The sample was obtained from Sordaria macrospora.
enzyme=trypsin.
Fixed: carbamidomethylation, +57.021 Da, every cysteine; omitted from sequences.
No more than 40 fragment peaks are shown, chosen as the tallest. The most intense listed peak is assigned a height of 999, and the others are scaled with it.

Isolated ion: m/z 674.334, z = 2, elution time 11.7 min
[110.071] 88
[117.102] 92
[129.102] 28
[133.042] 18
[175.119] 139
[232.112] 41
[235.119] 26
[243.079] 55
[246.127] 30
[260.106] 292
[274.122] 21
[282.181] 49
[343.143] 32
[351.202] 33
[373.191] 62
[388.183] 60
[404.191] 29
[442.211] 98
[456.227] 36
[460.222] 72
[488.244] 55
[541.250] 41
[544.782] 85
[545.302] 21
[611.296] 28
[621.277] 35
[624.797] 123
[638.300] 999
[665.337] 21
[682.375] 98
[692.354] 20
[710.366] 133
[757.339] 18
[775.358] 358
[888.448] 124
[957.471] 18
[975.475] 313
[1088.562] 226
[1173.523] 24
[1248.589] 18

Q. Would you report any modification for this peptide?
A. No.

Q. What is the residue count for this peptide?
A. The peptide is 11 residues long.

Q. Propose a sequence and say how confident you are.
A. VCISLHPHNDR 0.99

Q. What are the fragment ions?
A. H immonium 110.071, C(cam) immonium 133.042, y1 175.119, a2 232.112, internal HP 235.119, internal CI-CO 246.127, b2 260.106, internal CI 274.122, b3 373.191, y6^2+ 388.183, y3 404.191, b4-H2O 442.211, b4 460.222, y8^2+ 488.244, y4 541.250, y9^2+ 544.782, y5-NH3 621.277, y10^2+ 624.797, y5 638.300, prec-H2O^2+ 665.337, a6 682.375, b6-H2O 692.354, b6 710.366, y6-H2O 757.339, y6 775.358, y7 888.448, y8-H2O 957.471, y8 975.475, y9 1088.562, y10 1248.589

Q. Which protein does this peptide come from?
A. 2-isopropylmalate synthase (SMACR_05453, A0A8S8ZLV2), residues 245 to 255.